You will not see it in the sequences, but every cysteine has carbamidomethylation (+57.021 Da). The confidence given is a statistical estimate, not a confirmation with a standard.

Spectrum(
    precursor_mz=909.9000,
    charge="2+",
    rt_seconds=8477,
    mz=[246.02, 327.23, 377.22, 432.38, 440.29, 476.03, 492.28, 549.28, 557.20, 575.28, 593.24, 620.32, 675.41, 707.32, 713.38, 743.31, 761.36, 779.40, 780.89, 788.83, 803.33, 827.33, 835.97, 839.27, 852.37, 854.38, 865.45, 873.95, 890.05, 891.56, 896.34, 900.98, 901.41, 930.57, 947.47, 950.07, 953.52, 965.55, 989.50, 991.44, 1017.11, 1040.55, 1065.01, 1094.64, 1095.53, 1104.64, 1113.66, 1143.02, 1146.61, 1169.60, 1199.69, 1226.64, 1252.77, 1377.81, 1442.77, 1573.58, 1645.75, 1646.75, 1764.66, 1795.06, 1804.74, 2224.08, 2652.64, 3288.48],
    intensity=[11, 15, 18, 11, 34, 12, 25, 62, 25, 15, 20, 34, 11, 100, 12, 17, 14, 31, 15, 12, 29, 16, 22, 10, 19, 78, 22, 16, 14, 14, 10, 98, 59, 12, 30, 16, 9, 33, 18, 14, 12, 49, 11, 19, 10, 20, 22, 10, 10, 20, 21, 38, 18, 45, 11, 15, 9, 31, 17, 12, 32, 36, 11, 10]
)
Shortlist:
1. TASSFVGEWFSAGDMAR | 99%
Modified residues: none; Formula: C80H115N21O26S; Intensity explained: 51%; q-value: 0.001; From protein: AMP-dependent synthetase/ligase (dnm_067740, A0A975BSC3); Position in protein: 382-398; Protein's organism: Desulfonema magnum; Observed mass: 1817.785 Da; Order taken from the database: T1-A2, S3-V6, A16-R17
What each peak is: 707.32 [y7+], 900.98 [precursor-H2O++], 854.38 [y8+], 549.28 [y5+], 1040.55 [y9+], 1226.64 [y11+], 620.32 [y6+], 965.55 [b9+], 779.40 [b8+], 1646.75 [y15+], 947.47 [b9-H2O+], 492.28 [y4+], 1199.69 [b11+], 1169.60 [y10+], 593.24 [b6+], 1094.64 [b10-H2O+], 377.22 [y3+], 575.28 [b6-H2O+], 1573.58 [b15+], 761.36 [b8-H2O+], 1442.77 [b14+], 246.02 [y2+], 1095.53 [b10-H2O+ 13C]

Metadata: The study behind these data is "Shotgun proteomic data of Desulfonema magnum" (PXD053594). Derived from Desulfonema magnum str. Montpellier. Experimental condition: material: cells; medium: 3-phenylpropanoate; extract: whole-cell lysate, in-solution tryptic digest (shotgun). Digestion was done with trypsin. Tandem mass spectra were obtained on Bruker Daltonics amaZon series. MS2 resolution: low (0.5 m/z tolerance).